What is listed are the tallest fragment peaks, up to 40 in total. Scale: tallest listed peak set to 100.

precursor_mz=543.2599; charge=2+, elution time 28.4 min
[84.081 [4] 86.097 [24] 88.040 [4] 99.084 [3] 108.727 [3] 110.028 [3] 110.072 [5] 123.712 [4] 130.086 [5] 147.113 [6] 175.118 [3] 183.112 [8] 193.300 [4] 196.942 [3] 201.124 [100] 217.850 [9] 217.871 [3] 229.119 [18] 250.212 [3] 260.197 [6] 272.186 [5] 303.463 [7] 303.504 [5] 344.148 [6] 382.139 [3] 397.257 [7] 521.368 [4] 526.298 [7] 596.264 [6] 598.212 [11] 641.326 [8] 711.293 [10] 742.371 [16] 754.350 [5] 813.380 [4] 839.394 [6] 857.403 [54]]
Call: DLDTDEHIK
Reliability: 99%
PTMs: none; Precursor error: +1.5 ppm; Share of listed intensity explained: 73%; Measured neutral mass: 1084.505 Da; Stretches of unproven order: D1-L2
Peak identities:
ion	m/z
immonium K-NH3	84.081
immonium L/I	86.097
a(1)	88.040
immonium H	110.072
y(1)-NH3	130.086
y(1)	147.113
a(2)	201.124
b(2)	229.119
y(2)	260.197
b(3)	344.148
internal DEH	382.139
y(3)	397.257
y(4)	526.298
y(5)	641.326
y(6)	742.371
y(7)-H2O	839.394
y(7)	857.403

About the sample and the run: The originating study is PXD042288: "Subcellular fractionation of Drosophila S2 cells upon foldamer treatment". The sample under study is from Drosophila melanogaster. Sample details: material: cultured cells; medium: Schneider's Drosophila medium; time: 48 h. Proteins were cut into peptides with trypsin. Which instrument and fragmentation? Q Exactive HF and HCD.